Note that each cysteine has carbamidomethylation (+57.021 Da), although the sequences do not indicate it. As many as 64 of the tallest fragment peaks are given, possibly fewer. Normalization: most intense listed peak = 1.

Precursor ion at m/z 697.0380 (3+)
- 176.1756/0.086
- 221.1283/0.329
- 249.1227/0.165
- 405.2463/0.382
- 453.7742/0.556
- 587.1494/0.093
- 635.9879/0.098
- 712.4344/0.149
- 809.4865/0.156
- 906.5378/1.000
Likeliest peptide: TFEQFLSTASAPPPDLIVR (weak)
Observed mass: 2088.092 Da
Annotated peaks: 906.5378 y8+, 453.7742 y8++, 405.2463 y7++, 221.1283 a2+, 249.1227 b2+, 809.4865 y7+, 712.4344 y6+

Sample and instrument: The sample was obtained from Caulobacter vibrioides. Conditions of this sample: strain: NA1000 derivative; material: cells; extract: anti-FLAG co-immunoprecipitation after formaldehyde crosslinking. The proteins had been digested by trypsin. Fragmentation: HCD; instrument: Q Exactive Plus.